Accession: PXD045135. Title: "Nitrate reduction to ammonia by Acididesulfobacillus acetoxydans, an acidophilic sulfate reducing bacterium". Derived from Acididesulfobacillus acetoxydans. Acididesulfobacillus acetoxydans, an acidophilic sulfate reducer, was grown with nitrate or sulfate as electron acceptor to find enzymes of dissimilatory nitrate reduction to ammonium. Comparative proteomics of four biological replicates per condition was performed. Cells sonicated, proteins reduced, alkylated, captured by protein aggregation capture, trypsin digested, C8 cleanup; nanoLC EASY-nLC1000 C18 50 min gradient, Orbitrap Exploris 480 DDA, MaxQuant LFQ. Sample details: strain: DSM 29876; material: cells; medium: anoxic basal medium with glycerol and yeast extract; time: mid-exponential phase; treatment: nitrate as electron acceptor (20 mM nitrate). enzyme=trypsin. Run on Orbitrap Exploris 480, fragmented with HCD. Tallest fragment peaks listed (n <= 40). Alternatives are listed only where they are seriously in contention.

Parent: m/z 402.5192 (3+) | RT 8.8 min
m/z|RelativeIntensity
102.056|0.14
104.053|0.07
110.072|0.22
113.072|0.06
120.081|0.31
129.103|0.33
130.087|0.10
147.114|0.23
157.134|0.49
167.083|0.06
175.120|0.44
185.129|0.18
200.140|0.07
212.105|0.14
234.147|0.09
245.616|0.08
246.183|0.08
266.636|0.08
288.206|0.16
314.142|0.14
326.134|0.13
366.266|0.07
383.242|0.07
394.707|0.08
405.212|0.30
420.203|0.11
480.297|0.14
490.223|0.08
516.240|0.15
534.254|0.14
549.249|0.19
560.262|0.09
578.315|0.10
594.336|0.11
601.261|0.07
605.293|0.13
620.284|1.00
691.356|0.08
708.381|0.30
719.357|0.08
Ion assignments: 147.11 is y1 +K, 234.15 is y2 +S, 405.21 is y4 +GN, 534.25 is y5 +E, 605.29 is y6 +A, 326.13 is b3 +GMH, 601.26 is b5 +FQ, 129.10 is y1-H2O, 130.09 is y1-NH3, 516.24 is y5-H2O, 102.06 is imm(E), 104.05 is imm(M), 110.07 is imm(H), 120.08 is imm(F)
Hits:
1) GMHFQAEGNSK - almost certain, 99%
Calculated mass: 1204.5295 Da | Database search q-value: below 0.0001 | Neutral mass: 1204.536 Da | Residues whose order the peaks leave open: G1-H3, F4-Q5, G8-N9